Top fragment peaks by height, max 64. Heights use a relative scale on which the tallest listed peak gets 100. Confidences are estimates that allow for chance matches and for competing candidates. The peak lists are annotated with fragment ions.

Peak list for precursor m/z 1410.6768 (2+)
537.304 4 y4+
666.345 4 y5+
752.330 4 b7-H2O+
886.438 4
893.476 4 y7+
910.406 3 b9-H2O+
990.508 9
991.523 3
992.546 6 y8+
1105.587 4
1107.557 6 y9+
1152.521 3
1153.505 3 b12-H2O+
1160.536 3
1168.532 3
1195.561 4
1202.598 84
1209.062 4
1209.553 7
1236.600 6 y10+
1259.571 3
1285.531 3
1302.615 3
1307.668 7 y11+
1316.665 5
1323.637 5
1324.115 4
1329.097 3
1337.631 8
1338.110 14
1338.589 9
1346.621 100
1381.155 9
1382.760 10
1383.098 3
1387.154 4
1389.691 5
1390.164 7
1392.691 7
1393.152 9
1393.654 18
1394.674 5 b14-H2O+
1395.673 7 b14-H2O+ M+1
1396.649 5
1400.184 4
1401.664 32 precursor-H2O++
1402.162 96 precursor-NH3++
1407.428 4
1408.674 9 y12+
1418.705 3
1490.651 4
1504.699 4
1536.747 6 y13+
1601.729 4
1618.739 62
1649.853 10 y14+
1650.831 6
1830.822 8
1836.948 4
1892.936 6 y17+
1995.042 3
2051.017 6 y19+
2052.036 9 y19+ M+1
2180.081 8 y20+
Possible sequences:
  GYGSYIEGTGSVLQTAEDVQVENIYK - probable
PTMs: none | From protein: tRNA (cytosine(38)-C(5))-methyltransferase (TRDMT1, O14717) | Position in protein: 296-321 | Species: Homo sapiens | Residues whose order the peaks leave open: G1-I6, G8-T9, G10-V12, Q20-V21, N23-K26

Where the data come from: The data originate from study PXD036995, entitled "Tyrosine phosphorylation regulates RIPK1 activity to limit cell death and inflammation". Derived from Homo sapiens. Experimental condition: strain: HEK293T; material: cells; genotype: overexpression of Flag-tagged human RIPK1; treatment: anti-Flag pull-down of Flag-RIPK1; extract: anti-Flag immunoprecipitate, in-gel tryptic digest. Proteins were digested with trypsin. Acquired on Orbitrap Fusion with HCD.